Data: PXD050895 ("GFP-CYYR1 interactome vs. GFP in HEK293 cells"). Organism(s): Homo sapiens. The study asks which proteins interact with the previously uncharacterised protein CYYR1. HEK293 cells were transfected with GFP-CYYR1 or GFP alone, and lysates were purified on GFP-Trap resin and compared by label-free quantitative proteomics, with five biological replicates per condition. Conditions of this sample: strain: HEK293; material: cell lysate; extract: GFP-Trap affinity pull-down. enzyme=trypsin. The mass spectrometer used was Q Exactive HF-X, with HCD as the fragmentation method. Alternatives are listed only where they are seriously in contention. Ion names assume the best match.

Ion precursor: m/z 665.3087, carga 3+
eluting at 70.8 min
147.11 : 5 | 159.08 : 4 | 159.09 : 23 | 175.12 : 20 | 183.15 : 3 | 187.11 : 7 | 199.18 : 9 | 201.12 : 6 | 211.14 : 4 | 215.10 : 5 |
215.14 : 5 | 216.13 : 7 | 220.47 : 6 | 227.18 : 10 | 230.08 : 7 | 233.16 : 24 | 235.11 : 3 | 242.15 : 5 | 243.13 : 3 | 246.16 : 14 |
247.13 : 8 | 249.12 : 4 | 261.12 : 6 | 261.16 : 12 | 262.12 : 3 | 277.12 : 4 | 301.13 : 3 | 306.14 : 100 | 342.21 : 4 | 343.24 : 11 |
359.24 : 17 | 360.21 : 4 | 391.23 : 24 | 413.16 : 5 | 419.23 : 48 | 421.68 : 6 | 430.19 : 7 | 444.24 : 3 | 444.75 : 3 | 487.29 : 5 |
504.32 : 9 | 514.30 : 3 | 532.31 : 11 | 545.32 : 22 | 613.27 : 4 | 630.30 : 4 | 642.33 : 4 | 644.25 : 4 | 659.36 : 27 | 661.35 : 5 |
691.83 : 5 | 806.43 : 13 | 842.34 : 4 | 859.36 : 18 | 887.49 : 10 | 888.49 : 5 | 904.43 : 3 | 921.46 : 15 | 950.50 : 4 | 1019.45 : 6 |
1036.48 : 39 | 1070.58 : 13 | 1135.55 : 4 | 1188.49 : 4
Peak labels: 175.12 [y(1)], 246.16 [y(2)], 359.24 [y(3)], 545.32 [y(4)], 659.36 [y(5)], 806.43 [y(6)], 921.46 [y(7)], 1036.48 [y(8)], 1135.55 [y(9)], 216.13 [b(2)], 630.30 [b(5)], 430.19 [b(7)++], 1188.49 [b(10)], 342.21 [y(3)-NH3], 642.33 [y(5)-NH3], 904.43 [y(7)-NH3], 1019.45 [y(8)-NH3], 613.27 [b(5)-NH3], 842.34 [b(7)-NH3], 421.68 [b(7)-NH3++], 159.09 [immonium W]
Call: SKNNWNDVDDFNWLAR
Confidence: almost certain, 99%
Other candidates: n/a
Protein: Tubulin-specific chaperone C (TBCC, Q15814); Protein's organism: Homo sapiens; Observed mass: 1992.904 Da